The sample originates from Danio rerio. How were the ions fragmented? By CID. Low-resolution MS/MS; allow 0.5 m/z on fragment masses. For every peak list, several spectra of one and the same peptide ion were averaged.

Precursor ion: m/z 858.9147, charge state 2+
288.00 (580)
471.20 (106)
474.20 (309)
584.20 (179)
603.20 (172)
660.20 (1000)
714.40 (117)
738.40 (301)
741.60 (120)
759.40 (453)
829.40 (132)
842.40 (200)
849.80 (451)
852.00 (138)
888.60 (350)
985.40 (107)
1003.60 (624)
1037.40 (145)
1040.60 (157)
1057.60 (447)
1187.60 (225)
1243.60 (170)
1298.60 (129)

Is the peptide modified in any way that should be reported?
Yes. What should be reported: carbamidomethylation on C3.

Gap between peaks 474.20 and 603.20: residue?
Subtraction gives 129.00, which matches the residue mass of glutamate (E) (129.04).

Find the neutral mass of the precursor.
With 1.00728 as the proton mass, (m/z − 1.00728) × 2 = 1715.815 Da.

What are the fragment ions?
288.00 is y2, 474.20 is y4, 603.20 is y5, 660.20 is y6, 759.40 is y7, 888.60 is y8, 1003.60 is y9, 1187.60 is y11, 738.40 is y13++, 714.40 is b6, 829.40 is b7, 1057.60 is b9, 1243.60 is b11, 985.40 is y9-H2O, 1298.60 is y12-NH3, 584.20 is b5-NH3, 1040.60 is b9-NH3, 849.80 is precursor-H2O++

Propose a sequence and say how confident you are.
1) LQC[Carbamidomethyl]QALDEVGEADIR: 99%